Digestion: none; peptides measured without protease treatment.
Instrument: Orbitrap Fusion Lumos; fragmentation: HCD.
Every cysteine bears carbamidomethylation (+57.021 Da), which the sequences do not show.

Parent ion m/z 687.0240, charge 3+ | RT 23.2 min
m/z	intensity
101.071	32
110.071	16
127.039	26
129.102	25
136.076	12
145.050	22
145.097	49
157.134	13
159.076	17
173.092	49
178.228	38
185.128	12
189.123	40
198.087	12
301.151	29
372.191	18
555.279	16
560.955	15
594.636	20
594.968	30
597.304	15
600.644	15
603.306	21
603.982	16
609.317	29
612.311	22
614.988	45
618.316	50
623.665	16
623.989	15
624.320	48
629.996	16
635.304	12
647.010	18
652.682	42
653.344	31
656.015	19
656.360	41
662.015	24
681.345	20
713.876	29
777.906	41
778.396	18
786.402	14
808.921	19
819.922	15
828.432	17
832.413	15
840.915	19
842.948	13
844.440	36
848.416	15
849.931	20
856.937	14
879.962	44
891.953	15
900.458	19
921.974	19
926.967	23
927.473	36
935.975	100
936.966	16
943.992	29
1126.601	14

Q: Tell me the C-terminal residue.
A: Glycine (G).

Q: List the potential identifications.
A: TAQAAKERAAQGKDQTGSALG
Confidence: 99%

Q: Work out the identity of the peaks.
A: 101.07 -> imm(Q), 145.10 -> a2, 157.13 -> int AL-CO, 159.08 -> int TG, 173.09 -> b2, 185.13 -> int AL, 189.12 -> y2, 301.15 -> b3, 372.19 -> b4, 653.34 -> y20+++, 656.36 -> b13++, 681.35 -> p-NH3+++, 713.88 -> b14++, 777.91 -> b15++, 808.92 -> y16++, 819.92 -> b16-NH3++, 828.43 -> b16++, 844.44 -> y17++, 848.42 -> b17-NH3++, 856.94 -> b17++, 879.96 -> y18++, 891.95 -> b18-NH3++, 900.46 -> b18++, 926.97 -> b19-H2O++, 927.47 -> b19-NH3++, 935.98 -> b19++, 943.99 -> y19++, 1126.60 -> b11